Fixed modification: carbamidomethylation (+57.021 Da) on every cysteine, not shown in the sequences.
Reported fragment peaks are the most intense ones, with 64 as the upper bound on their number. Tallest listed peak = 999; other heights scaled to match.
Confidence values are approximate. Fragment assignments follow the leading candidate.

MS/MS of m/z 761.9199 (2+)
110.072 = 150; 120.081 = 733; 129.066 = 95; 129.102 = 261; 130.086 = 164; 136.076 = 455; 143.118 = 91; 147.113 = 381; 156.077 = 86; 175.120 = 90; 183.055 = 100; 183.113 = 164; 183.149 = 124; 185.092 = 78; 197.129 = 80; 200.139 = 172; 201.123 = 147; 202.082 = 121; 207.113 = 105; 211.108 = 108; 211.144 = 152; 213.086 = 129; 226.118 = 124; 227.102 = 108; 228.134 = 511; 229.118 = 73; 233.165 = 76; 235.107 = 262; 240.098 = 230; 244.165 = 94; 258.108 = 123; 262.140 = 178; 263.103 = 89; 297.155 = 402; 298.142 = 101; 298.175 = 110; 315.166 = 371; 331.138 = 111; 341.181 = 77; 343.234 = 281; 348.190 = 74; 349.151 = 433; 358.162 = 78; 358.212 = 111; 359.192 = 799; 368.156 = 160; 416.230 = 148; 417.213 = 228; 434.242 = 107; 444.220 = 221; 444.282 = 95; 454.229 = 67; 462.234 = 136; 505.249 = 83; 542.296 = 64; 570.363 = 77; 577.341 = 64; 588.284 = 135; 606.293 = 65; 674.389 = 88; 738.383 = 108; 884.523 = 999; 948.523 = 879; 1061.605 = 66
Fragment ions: 147.113 [y1], 343.234 [y3], 444.282 [y4], 738.383 [y6], 948.523 [y8], 1061.605 [y9], 228.134 [b2], 315.166 [b3], 462.234 [b4], 129.102 [y1-H2O], 130.086 [y1-NH3], 674.389 [y6-CH4SO], 884.523 [y8-CH4SO], 211.108 [b2-NH3], 297.155 [b3-H2O], 298.142 [b3-NH3], 444.220 [b4-H2O], 200.139 [a2], 434.242 [a4], 298.175 [TPV internal], 331.138 [NSF-H2O internal], 348.190 [SFI internal], 349.151 [NSF internal], 358.212 [FIP internal], 505.249 [PLFM[Oxidation] internal], 606.293 [PLFM[Oxidation]T internal], 120.081 [immonium F]
Proposed peptide: INSFIPLFM[Oxidation]TPVK
Confidence: 0.99
Modified residues: oxidation on M9; Monoisotopic mass: 1521.8265 Da; Error: -0.8 ppm; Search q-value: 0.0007; Species: Spodoptera frugiperda; Neutral mass: 1521.825 Da; Residues whose order the peaks leave open: I1-N2, P6-L7, F8-M9, P11-V12

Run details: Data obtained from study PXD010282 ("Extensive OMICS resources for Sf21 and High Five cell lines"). Species in the dataset: Spodoptera frugiperda and Trichoplusia ni. Recorded for this sample: strain: Sf21; material: cells; extract: tryptic peptides, high pH reversed-phase prefractionated; method: MaxQuant Andromeda peak list, HCD FTMS. The protease used was trypsin. Processing: isotope clusters collapsed and converted to charge 1; other peaks left as measured.